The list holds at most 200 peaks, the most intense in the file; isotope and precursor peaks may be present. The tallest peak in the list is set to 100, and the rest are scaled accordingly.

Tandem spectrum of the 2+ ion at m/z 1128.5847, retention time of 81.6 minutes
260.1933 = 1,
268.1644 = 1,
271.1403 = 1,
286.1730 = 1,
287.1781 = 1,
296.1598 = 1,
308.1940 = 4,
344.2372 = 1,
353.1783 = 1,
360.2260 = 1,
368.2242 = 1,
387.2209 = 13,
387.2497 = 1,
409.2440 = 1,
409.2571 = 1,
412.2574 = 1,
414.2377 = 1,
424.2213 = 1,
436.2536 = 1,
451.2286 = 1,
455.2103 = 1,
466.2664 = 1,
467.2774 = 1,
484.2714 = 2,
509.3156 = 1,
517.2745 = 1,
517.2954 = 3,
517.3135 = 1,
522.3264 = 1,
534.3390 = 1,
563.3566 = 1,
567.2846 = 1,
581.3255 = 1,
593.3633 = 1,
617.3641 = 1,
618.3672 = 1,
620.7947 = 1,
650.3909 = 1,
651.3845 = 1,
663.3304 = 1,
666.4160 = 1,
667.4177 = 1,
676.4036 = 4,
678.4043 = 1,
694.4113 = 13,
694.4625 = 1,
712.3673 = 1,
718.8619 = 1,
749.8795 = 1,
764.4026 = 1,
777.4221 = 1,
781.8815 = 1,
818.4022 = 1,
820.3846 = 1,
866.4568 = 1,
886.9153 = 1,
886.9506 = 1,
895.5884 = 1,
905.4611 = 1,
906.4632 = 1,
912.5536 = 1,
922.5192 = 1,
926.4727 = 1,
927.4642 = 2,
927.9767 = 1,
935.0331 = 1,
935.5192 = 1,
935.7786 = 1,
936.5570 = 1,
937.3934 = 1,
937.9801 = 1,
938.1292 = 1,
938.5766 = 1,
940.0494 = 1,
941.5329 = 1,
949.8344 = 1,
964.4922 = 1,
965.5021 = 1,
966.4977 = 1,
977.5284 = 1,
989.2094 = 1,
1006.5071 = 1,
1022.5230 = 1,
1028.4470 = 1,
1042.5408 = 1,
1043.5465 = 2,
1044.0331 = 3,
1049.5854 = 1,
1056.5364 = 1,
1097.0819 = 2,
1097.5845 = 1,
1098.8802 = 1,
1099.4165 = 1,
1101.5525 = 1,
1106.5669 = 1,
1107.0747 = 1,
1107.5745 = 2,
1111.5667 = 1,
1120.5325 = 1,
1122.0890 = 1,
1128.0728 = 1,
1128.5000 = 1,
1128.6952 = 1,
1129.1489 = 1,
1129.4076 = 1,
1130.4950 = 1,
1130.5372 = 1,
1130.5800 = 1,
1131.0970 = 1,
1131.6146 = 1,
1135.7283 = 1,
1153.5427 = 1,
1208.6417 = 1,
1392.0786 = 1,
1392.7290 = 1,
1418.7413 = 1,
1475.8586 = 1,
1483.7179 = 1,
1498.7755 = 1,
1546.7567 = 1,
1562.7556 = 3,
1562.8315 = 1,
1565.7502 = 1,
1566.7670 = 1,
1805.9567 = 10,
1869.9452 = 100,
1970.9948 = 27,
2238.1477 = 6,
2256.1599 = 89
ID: ATITPPLPEEIETM(+15.99)TVEQLK
Confidence: good
Precursor error: -2.6 ppm; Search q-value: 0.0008
What each peak is:
y2+: 260.1933
b3-H2O+: 268.1644
b3+: 286.1730
b3+ 13C: 287.1781
int TPP: 296.1598
int PPL: 308.1940
b4+: 387.2209
int ITPP: 409.2440
b5-H2O+: 466.2664
b5+: 484.2714
y4+: 517.2954
b6+: 581.3255
int PPLPEE: 663.3304
a7+: 666.4160
b7-H2O+: 676.4036
b7+: 694.4113
y13-CH4SO++: 749.8795
y13++: 781.8815
y15++: 886.9506
y16-H2O++: 926.4727
y8+: 965.5021
y8+ 13C: 966.4977
y18++: 1042.5408
b13+: 1392.7290
y13+: 1562.7556
y16-CH4SO+: 1805.9567
y16+: 1869.9452
y17+: 1970.9948
precursor+: 2256.1599

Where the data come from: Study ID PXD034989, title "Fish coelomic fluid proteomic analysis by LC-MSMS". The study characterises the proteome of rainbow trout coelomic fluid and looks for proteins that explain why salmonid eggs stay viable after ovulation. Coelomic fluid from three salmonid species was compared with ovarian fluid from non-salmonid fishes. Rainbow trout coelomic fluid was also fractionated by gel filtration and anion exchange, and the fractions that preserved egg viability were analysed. Enzyme: trypsin. Spectrometer: timsTOF Pro.